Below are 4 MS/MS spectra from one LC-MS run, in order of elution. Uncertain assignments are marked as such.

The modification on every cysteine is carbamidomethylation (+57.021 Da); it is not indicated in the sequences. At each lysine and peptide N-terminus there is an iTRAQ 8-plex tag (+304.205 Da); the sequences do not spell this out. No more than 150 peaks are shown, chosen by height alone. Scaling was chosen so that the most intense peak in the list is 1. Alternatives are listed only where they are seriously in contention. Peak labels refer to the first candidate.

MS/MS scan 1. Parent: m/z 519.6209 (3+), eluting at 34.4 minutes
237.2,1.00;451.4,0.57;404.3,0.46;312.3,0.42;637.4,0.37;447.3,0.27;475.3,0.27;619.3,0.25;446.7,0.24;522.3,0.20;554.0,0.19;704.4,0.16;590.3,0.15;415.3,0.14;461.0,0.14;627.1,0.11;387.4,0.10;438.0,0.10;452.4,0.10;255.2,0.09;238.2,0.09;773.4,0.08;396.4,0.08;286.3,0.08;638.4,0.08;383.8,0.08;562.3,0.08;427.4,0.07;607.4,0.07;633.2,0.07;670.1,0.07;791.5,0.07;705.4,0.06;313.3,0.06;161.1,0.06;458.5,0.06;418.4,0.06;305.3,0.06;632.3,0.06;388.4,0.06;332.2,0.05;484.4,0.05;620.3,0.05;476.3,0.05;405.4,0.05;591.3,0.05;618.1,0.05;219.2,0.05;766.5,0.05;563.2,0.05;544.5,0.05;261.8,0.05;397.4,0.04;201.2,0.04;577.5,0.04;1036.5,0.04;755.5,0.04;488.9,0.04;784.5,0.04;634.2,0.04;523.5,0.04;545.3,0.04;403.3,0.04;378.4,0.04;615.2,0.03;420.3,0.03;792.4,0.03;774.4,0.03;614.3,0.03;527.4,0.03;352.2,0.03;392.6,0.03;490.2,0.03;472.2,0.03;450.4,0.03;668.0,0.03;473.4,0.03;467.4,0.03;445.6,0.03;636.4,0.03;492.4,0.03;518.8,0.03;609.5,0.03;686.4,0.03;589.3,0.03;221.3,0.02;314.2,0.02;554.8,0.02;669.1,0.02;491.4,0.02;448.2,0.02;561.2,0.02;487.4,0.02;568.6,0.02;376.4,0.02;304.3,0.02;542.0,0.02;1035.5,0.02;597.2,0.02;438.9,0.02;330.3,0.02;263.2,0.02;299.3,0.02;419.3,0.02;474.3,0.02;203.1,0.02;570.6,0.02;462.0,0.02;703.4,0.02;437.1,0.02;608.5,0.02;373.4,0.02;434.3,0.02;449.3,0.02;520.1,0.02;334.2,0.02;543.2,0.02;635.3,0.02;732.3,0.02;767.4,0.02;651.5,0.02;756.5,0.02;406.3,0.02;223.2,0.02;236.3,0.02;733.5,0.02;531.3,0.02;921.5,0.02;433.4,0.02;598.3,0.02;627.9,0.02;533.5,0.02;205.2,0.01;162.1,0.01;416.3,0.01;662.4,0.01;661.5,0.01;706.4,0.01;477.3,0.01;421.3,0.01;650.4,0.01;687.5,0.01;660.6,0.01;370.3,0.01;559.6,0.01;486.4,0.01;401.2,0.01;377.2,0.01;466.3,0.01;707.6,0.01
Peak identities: [(387.4, "b5 2+"), (404.3, "b1"), (405.4, "b1 iso1"), (447.3, "a2"), (451.4, "y1"), (452.4, "y1 iso1"), (461.0, "b6 2+"), (475.3, "b2"), (476.3, "b2 iso1"), (522.3, "y2"), (523.5, "y2 iso1"), (554.0, "b8 2+"), (590.3, "b3"), (591.3, "b3 iso1"), (619.3, "y3-H2O"), (637.4, "y3"), (638.4, "y3 iso1"), (704.4, "b4"), (705.4, "b4 iso1"), (773.4, "b5"), (774.4, "b5 iso1"), (784.5, "y4"), (1035.5, "b7")]
Interpretation: VADNS[Dehydrated]FDAK
Certainty: fair, 80%

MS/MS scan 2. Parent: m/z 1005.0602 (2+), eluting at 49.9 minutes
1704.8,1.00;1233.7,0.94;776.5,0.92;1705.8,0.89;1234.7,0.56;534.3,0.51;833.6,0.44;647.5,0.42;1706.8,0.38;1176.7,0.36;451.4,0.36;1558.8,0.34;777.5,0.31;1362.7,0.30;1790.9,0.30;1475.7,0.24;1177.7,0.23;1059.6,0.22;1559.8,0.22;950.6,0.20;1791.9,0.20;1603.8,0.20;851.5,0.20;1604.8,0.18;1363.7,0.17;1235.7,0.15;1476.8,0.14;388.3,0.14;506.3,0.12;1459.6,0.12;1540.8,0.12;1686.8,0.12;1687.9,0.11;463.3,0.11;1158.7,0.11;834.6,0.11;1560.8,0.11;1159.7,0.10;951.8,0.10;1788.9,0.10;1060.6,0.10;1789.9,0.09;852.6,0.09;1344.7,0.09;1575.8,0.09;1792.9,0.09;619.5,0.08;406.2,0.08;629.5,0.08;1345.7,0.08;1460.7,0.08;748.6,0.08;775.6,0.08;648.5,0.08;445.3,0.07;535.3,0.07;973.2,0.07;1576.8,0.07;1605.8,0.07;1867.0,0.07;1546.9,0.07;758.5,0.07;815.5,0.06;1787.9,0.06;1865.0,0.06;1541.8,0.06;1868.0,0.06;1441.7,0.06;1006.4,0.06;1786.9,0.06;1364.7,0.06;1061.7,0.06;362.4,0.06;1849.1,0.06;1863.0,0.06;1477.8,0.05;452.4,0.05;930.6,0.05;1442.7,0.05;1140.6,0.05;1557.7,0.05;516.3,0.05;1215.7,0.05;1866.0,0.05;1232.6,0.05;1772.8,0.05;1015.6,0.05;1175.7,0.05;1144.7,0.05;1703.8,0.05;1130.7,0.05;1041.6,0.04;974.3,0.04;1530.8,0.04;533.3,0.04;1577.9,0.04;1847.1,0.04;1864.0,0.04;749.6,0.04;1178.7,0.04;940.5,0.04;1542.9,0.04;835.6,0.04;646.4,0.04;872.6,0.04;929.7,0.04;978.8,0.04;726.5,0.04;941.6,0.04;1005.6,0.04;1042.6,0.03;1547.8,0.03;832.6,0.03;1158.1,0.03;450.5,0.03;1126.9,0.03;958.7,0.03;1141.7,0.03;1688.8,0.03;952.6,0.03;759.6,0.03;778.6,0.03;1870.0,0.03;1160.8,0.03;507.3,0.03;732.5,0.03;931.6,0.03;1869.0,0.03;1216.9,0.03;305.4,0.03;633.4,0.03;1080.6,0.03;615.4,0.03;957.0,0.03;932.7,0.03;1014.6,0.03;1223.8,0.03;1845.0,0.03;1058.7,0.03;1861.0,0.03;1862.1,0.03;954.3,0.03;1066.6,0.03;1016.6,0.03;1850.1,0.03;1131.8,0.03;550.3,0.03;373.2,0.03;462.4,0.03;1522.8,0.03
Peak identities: [(406.2, "b1"), (445.3, "b2-H2O"), (451.4, "y1"), (452.4, "y1 iso1"), (463.3, "b2"), (506.3, "a3"), (516.3, "b3-H2O"), (534.3, "b3"), (535.3, "b3 iso1"), (550.3, "y2"), (619.5, "a4"), (629.5, "b4-H2O"), (647.5, "b4"), (648.5, "b4 iso1"), (748.6, "a5"), (758.5, "b5-H2O"), (759.6, "b5-H2O iso1"), (776.5, "b5"), (777.5, "b5 iso1"), (815.5, "b6-H2O"), (833.6, "b6"), (834.6, "b6 iso1"), (851.5, "y5"), (852.6, "y5 iso1"), (930.6, "b7"), (931.6, "b7 iso1"), (950.6, "y6"), (951.8, "y6 iso1"), (1041.6, "b8-H2O"), (1042.6, "b8-H2O iso1"), (1059.6, "b8"), (1060.6, "b8 iso1"), (1140.6, "b9-H2O"), (1141.7, "b9-H2O iso1"), (1158.7, "b9"), (1176.7, "y8"), (1177.7, "y8 iso1"), (1215.7, "y9-H2O"), (1233.7, "y9"), (1234.7, "y9 iso1"), (1344.7, "y10-H2O"), (1362.7, "y10"), (1363.7, "y10 iso1"), (1441.7, "b12-H2O"), (1442.7, "b12-H2O iso1"), (1540.8, "b13-H2O"), (1541.8, "b13-H2O iso1"), (1546.9, "y12"), (1547.8, "y12 iso1"), (1558.8, "b13"), (1559.8, "b13 iso1"), (1603.8, "y13"), (1604.8, "y13 iso1")]
Interpretation: TGALEGPEVD[Dehydrated]GFVK
Certainty: good, 85%
Precursor error: -1.6 ppm; Order not fixed by the main ion series: D10-F12

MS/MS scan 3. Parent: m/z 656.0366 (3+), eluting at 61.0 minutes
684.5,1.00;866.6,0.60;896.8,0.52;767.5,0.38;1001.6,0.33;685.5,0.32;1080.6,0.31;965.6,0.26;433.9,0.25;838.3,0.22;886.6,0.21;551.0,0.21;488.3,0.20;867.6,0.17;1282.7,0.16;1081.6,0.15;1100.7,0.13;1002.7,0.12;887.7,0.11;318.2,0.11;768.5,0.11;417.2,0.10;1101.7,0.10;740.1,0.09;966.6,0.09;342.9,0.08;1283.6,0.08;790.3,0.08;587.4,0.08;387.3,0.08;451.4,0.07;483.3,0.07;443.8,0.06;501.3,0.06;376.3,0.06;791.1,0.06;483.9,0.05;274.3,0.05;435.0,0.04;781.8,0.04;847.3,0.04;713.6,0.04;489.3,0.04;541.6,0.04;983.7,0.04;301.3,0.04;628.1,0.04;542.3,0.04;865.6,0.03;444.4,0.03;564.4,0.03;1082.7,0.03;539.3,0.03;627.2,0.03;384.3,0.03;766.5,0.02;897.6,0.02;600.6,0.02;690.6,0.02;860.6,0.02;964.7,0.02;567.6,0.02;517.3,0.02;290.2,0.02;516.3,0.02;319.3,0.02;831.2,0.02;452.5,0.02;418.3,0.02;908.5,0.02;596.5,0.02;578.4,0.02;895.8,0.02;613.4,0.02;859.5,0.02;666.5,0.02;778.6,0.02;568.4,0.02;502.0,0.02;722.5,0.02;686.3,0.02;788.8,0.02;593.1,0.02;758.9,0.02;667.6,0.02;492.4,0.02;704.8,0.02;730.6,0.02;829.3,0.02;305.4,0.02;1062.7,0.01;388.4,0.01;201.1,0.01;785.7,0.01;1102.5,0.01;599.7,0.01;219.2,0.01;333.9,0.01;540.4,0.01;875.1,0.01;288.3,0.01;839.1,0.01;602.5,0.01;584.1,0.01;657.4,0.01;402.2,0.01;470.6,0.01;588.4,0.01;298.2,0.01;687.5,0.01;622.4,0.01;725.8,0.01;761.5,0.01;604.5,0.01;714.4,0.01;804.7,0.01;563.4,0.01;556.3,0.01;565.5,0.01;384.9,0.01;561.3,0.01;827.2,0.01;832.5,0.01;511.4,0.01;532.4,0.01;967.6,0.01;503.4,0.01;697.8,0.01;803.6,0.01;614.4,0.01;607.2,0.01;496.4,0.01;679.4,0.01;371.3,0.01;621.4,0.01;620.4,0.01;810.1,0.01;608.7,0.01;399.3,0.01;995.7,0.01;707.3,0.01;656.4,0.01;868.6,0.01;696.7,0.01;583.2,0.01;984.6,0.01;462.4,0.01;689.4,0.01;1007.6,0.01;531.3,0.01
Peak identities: [(274.3, "y2"), (342.9, "y6 2+"), (376.3, "b1"), (387.3, "y3"), (388.4, "y3 iso1"), (433.9, "b5 2+"), (443.8, "y7 2+"), (488.3, "y4"), (489.3, "y4 iso1"), (501.3, "y8 2+"), (539.3, "b2"), (540.4, "b2 iso1"), (551.0, "y9 2+"), (587.4, "y5"), (588.4, "y5 iso1"), (600.6, "y10 2+"), (684.5, "y6"), (685.5, "y6 iso1"), (690.6, "b9 2+"), (740.1, "b10 2+"), (767.5, "b4"), (768.5, "b4 iso1"), (838.3, "b12-H2O 2+"), (866.6, "b5"), (867.6, "b5 iso1"), (886.6, "y7"), (887.7, "y7 iso1"), (896.8, "b13 2+"), (965.6, "b6"), (966.6, "b6 iso1"), (1001.6, "y8"), (1002.7, "y8 iso1"), (1080.6, "b7"), (1081.6, "b7 iso1"), (1100.7, "y9"), (1101.7, "y9 iso1"), (1282.7, "b8"), (1283.6, "b8 iso1")]
Interpretation: AYDLVVDW[Oxidation]PVTLVR
Certainty: good, 90%
Precursor error: +0.1 ppm; Order not fixed by the main ion series: D3-L4

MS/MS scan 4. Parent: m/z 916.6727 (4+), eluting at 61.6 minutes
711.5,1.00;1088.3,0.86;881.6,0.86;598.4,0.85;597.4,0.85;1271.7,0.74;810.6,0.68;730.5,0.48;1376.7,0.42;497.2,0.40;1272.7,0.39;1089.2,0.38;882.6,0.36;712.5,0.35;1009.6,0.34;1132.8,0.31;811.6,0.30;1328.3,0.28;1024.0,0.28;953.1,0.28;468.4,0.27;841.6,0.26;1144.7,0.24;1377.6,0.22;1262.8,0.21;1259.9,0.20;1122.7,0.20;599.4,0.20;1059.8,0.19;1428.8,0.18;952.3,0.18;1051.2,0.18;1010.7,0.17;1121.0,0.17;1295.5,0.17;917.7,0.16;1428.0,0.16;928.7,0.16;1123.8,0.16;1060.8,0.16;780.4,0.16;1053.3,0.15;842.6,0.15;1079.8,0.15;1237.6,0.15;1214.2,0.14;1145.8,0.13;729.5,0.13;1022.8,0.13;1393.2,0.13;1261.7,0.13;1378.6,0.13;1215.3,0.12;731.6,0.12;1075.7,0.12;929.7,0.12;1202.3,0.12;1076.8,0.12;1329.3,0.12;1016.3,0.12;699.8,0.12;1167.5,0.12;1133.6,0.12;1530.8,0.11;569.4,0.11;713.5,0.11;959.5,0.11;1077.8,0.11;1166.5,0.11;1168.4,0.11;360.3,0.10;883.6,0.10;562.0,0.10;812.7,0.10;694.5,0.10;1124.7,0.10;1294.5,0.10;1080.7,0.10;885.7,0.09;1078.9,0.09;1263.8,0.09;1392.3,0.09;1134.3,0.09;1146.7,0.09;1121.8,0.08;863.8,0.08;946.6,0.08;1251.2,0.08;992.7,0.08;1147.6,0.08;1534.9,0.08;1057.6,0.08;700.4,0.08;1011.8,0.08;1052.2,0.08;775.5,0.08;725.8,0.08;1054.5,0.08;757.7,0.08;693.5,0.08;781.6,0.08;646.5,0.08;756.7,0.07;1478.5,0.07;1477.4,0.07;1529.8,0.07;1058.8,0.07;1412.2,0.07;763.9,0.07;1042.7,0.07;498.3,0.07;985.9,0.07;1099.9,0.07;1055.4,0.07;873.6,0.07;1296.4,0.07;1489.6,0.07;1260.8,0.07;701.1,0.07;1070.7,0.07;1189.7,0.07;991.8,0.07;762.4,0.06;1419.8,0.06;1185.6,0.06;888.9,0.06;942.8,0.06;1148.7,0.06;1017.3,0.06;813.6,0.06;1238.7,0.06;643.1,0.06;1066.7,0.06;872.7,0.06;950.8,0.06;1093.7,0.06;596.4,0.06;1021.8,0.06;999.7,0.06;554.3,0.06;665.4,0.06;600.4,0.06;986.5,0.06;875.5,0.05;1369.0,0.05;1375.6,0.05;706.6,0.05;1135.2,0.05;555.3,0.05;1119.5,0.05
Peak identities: none
Interpretation: none found

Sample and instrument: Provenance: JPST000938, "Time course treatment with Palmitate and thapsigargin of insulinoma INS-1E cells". The biological material was derived from Rattus rattus. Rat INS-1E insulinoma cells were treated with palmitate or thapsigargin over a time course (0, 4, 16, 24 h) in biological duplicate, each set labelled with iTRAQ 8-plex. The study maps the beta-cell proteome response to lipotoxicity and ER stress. Experimental condition: material: INS-1E insulinoma cells; strain: INS-1E. enzyme=trypsin. Precursors were fragmented using CID; instrument: LTQ Orbitrap Velos. Fragment m/z values are accurate only to about 0.5.